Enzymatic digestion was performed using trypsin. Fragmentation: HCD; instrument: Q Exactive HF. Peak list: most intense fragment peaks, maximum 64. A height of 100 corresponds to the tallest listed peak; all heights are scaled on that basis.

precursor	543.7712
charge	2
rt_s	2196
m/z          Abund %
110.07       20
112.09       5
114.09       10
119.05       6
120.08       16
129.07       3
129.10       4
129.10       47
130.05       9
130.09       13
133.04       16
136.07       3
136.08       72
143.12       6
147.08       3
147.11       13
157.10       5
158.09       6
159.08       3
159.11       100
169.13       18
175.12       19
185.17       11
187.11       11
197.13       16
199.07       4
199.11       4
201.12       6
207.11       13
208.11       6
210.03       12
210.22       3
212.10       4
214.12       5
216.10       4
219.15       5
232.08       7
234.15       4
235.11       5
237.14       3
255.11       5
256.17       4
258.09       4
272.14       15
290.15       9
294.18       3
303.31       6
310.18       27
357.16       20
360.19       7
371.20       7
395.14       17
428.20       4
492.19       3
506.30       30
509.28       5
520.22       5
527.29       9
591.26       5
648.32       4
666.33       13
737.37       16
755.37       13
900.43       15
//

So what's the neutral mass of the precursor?
1085.528 Da, obtained as 2 × (m/z − 1.00728).

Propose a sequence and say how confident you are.
* SVYAC[Carbamidomethyl]PVYK: 99%

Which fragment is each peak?
y1-H2O	129.10
y1-NH3	130.09
C(cam) immonium	133.04
Y immonium	136.08
y1	147.11
a2	159.11
int(PV-CO)	169.13
b2	187.11
int(PV)	197.13
int(YA-CO)	207.11
int(AC[Carbamidomethyl])	232.08
int(YA)	235.11
int(C[Carbamidomethyl]P)	258.09
y2	310.18
int(C[Carbamidomethyl]PV)	357.16
int(PVY)	360.19
int(YAC[Carbamidomethyl])	395.14
int(AC[Carbamidomethyl]PV)	428.20
int(YAC[Carbamidomethyl]P)	492.19
y4	506.30
int(C[Carbamidomethyl]PVY)	520.22
y5	666.33
y6	737.37
y7	900.43

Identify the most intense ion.
The ion at m/z 159.11 is a2, corresponding to the first 2 residues (SV), charge 1+, minus CO.

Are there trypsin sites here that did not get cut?
Zero.

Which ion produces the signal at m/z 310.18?
Peak m/z 310.18 -> y2: the last 2 residues (YK), charge 1+.